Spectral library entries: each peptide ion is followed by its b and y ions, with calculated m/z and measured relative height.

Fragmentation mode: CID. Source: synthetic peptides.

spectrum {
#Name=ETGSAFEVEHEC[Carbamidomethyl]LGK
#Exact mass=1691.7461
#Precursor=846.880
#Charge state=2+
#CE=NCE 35
MZ	I(rel)	Ion
317.218	59	y3
477.249	353	y4
606.292	353	y5
624.290	177	y10++
659.808	235	y11++
703.324	177	y12++
722.299	177	b7
731.835	765	y13++
743.350	824	y6
782.359	412	y14++
821.368	118	b8
872.393	941	y7
950.410	59	b9
971.461	1000	y8
1087.469	235	b10
1100.504	1000	y9
1216.512	294	b11
1247.573	941	y10
1318.610	177	y11
1376.542	118	b12
1462.663	118	y13
1489.626	353	b13
1546.648	118	b14
}

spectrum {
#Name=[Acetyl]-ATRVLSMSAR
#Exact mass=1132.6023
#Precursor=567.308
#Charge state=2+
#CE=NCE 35
MZ	I(rel)	Ion
175.119	320	y1
215.103	40	b2
246.156	80	y2
276.134	10	y5++
292.182	10	b5++
332.676	40	y6++
333.188	150	y3
371.204	310	b3
382.210	60	y7++
401.218	40	b7++
444.734	70	b8++
460.261	170	y8++
464.229	270	y4
470.272	170	b4
480.253	90	b9++
510.785	300	y9++
551.261	940	y5
583.356	390	b5
664.345	960	y6
670.388	420	b6
763.413	1000	y7
801.429	450	b7
888.461	320	b8
959.498	570	b9
}

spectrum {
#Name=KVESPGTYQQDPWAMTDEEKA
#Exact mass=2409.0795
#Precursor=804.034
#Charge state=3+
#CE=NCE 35
MZ	I(rel)	Ion
347.193	30	y3
357.213	110	b3
412.179	20	y7++
444.245	200	b4
476.235	40	y4
495.748	30	b9++
540.737	10	y9++
541.298	20	b5
559.777	160	b10++
589.263	1000	y10++
591.262	160	y5
598.320	50	b6
617.291	390	b11++
646.777	160	y11++
665.817	50	b12++
692.310	410	y6
699.367	190	b7
710.806	90	y12++
758.857	440	b13++
774.835	370	y13++
794.376	140	b14++
823.350	440	y7
856.367	160	y14++
859.896	340	b15++
862.430	220	b8
894.387	410	y8
906.891	20	y15++
910.420	180	b16++
935.402	10	y16++
967.933	110	b17++
983.928	490	y17++
990.489	170	b9
1027.444	270	y18++
1032.454	160	b18++
1080.467	80	y9
1091.965	30	y19++
1096.976	590	b19++
1118.548	80	b10
1141.500	40	y20++
1161.023	40	b20++
1177.519	590	y10
1233.575	390	b11
1292.546	170	y11
1420.605	60	y12
}